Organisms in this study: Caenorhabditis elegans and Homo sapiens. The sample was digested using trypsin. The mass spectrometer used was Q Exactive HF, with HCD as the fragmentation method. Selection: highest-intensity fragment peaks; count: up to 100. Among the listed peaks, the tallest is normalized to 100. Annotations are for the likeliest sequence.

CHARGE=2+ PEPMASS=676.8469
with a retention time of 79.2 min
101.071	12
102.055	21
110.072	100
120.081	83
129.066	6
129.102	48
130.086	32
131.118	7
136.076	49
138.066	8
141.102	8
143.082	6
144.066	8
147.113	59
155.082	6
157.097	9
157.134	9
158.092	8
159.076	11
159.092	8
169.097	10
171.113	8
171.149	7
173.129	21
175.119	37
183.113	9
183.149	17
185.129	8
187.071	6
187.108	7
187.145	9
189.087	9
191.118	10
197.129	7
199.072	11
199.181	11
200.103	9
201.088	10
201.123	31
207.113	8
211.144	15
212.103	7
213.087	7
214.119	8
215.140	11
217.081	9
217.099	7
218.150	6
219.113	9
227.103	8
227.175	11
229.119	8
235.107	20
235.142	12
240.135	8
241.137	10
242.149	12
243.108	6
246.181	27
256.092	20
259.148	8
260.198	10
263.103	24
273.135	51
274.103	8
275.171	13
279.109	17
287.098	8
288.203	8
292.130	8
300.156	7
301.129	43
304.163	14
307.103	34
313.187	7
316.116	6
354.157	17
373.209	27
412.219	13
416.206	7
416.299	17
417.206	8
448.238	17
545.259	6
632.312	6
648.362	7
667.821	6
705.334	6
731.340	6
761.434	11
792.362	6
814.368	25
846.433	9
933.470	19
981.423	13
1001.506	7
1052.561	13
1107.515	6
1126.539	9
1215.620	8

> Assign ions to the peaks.
147.113 y1 +K, 246.181 y2 +V, 448.238 y4 +SD, 648.362 y6 +SI, 761.434 y7 +L, 1052.561 y10 +AGY, 1215.620 y11 +Y, 301.129 b2 +HY, 705.334 b6, 792.362 b7 +S, 1107.515 b10 +ISD, 129.102 y1-H2O, 130.086 y1-NH3, 354.157 b3-H2O, 545.259 b10-H2O²⁺, 273.135 a2, 292.130 int. YAG, 110.072 Imm-H, 136.076 Imm-Y

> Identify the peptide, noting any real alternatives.
HYAGYLSISDVK 99%
Probable second peptide in the scan: DTGVSYWGDPEK (2+, m/z 677.30): 217.081 b2, 274.103 b3, 373.209 y3, 731.340 y6, 981.423 y8